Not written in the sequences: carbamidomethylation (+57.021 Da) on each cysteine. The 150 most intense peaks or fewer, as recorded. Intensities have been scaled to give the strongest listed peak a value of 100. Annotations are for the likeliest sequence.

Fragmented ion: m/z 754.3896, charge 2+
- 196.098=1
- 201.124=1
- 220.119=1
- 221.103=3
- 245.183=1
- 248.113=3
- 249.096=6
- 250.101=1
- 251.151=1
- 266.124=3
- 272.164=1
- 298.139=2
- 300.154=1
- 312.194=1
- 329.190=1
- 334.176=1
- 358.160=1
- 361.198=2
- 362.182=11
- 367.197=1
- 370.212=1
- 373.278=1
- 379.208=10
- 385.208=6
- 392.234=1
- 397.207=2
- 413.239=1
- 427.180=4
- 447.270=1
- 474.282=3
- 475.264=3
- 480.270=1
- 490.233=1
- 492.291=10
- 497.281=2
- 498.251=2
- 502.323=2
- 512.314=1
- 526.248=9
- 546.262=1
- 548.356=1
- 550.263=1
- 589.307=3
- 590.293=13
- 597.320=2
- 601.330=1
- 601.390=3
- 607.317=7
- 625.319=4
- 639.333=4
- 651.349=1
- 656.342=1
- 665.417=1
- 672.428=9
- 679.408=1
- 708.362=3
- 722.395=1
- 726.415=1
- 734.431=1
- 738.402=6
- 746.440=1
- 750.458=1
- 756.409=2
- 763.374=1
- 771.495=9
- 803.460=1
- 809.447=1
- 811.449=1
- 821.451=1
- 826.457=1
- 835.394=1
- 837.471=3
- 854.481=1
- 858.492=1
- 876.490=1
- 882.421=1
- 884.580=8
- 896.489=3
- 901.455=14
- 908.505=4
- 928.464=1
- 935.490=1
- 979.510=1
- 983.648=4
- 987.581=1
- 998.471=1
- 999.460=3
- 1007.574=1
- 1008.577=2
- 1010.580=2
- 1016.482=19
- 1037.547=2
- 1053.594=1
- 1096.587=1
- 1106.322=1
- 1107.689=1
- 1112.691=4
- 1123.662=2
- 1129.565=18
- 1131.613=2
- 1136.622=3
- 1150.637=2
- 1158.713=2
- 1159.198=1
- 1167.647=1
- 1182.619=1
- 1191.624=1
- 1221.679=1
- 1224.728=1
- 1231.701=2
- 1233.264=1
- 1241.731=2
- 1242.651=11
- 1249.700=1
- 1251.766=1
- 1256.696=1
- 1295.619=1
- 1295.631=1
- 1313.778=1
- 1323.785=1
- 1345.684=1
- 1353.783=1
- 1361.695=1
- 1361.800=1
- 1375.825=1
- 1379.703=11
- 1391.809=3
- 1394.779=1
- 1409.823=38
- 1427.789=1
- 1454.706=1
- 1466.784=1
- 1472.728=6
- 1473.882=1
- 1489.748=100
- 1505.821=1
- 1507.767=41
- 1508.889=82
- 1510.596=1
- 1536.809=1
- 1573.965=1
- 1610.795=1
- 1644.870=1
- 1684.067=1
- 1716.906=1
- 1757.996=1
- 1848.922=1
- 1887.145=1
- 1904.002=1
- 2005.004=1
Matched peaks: b2-H2O at 248.113 | b2-NH3 at 249.096 | b2-NH3 iso1 at 250.101 | b2 at 266.124 | b3-H2O at 361.198 | b3-NH3 at 362.182 | b3 at 379.208 | b4-H2O at 474.282 | b4-NH3 at 475.264 | b4 at 492.291 | b5-H2O at 589.307 | b5-NH3 at 590.293 | b5 at 607.317 | b7 at 901.455 | b8-H2O at 998.471 | b8-NH3 at 999.460 | b8 at 1016.482 | b9 at 1129.565 | y10 at 1242.651 | y11-H2O at 1361.695 | y11 at 1379.703 | prec at 1507.767
Matches:
* QHLLDFFDIFGR, probability 0.99
Precursor error: +1.8 ppm; Backbone bonds with an ion: 8 of 11; Protein: Hamartin (Tsc1, Q9EP53); Protein positions: 149-160; Organism: Mus musculus; Residues the ladder does not order: F10-R12

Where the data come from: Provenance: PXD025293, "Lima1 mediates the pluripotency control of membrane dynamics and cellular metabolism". The sample material stems from Mus musculus. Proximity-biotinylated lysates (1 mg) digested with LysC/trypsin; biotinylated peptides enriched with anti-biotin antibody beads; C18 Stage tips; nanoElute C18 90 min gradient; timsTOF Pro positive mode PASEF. Sample conditions: treatment: proximity-dependent biotinylation of Lima1 interactors; extract: anti-biotin antibody enrichment of biotinylated peptides. The digest was prepared with trypsin. Spectrometer: timsTOF Pro. Note that fragments of known charge are reported as if singly charged.